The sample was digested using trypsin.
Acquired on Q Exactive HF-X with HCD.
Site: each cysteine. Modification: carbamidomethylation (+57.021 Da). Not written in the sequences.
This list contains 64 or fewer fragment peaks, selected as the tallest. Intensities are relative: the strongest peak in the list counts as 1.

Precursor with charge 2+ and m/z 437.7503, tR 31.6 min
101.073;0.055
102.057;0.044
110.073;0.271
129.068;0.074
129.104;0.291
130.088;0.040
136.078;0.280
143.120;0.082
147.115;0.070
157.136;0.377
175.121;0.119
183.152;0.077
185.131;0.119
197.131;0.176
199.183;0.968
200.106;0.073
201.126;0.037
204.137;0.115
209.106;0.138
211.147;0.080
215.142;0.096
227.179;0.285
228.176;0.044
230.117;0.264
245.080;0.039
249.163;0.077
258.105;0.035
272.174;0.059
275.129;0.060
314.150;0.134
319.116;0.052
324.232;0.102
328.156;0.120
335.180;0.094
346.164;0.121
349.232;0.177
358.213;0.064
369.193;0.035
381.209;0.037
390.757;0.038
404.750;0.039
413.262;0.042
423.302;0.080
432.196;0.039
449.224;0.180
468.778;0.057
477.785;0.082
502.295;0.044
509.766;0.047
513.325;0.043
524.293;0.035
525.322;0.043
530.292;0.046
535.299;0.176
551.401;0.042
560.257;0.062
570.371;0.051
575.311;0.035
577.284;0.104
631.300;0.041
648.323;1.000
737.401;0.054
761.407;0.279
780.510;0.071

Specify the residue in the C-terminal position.
Residue: lysine (K).

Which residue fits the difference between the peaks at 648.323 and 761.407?
Measured gap 113.084 versus residue mass 113.084: a match to leucine or isoleucine (L/I).

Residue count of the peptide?
Its length is 8 residues.

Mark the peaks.
147.115: y1, 204.137: y2, 335.180: y3, 449.224: y4, 577.284: y5, 648.323: y6, 761.407: y7, 381.209: y7++, 227.179: b2, 129.104: y1-H2O, 130.088: y1-NH3, 432.196: y4-NH3, 560.257: y5-NH3, 631.300: y6-NH3, 199.183: a2, 157.136: LA-CO internal, 185.131: LA internal, 200.106: AQ internal, 314.150: AQN internal, 101.073: imm(Q)

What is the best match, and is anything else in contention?
1. LLAQNMGK, confident, 99%